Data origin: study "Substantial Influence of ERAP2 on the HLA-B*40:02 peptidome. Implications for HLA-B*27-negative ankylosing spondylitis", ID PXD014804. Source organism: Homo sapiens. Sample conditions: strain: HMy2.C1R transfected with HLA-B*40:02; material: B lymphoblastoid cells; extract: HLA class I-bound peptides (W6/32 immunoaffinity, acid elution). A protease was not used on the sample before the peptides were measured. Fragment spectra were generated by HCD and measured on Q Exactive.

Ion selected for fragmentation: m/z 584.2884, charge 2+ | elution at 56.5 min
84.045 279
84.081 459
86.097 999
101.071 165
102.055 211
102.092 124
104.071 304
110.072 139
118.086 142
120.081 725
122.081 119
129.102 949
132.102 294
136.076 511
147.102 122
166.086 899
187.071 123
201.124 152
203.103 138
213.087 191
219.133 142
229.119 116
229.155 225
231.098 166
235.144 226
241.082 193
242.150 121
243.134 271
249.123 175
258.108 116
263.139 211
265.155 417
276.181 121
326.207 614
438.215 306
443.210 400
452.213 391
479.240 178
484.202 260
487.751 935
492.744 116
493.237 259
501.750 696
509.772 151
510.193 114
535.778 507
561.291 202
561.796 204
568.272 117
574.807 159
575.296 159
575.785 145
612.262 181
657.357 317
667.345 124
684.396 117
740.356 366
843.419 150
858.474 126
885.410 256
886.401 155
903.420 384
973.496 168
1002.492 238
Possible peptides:
1. (pyro)-QEKDQKYVF (confident)
Calculated monoisotopic mass: 1166.5608 Da
Precursor mass error: +1.2 ppm
Bonds covered: 6 of 8
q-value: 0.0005
Taxon: Homo sapiens
Measured neutral mass: 1166.562 Da
Marked peaks: 166.086 is y1, 120.081 is immonium F, 501.750 is b8^2, 136.076 is immonium Y, 84.081 is immonium K-NH3, 265.155 is y2, 443.210 is b7-H2O^2, 452.213 is b7^2, 903.420 is b7, 740.356 is b6, 84.045 is a1, 484.202 is b4, 493.237 is b8-NH3^2, 885.410 is b7-H2O, 1002.492 is b8, 102.055 is immonium E, 241.082 is b2, 213.087 is a2, 612.262 is b5, 101.071 is immonium Q, 886.401 is b7-NH3, 667.345 is y5-NH3, 492.744 is b8-H2O^2